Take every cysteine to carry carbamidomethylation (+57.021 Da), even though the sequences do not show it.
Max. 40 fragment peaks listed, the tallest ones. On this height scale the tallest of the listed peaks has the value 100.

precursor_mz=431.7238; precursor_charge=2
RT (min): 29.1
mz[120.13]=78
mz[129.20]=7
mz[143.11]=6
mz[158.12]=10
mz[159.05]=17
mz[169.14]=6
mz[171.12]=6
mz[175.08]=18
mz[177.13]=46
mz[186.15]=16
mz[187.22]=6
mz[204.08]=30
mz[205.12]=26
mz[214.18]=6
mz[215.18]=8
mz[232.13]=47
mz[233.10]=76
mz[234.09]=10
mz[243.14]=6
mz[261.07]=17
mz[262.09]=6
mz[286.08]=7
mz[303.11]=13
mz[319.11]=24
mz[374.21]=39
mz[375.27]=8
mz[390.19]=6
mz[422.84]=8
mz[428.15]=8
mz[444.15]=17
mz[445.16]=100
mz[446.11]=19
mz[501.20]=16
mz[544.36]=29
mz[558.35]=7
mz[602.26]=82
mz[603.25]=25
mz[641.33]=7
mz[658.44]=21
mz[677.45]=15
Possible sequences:
1) FITGPDGR (almost certain, 99%)
Modifications: none
Formula: C38H59N11O12
Explained intensity: 37%
Bonds covered: 5 of 7
Precursor neutral mass: 861.433 Da
Peaks accounted for: y1-17 158.12 | y1 175.08 | y2-17 215.18 | y2 232.13 | a2 233.10 | b2-18 243.14 | b2 261.07 | prec-18(2+) 422.84 | y4 444.15 | y5 501.20 | y6 602.26 | y6+i 603.25

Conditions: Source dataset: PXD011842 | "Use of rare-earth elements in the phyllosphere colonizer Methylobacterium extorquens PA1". In terms of species, the sample is from Methylorubrum extorquens PA1. Sample conditions: strain: PA1; material: bacterial cells. Enzyme: trypsin. Which instrument and fragmentation? Orbitrap Fusion and HCD. Fragment tolerance: 0.5 m/z.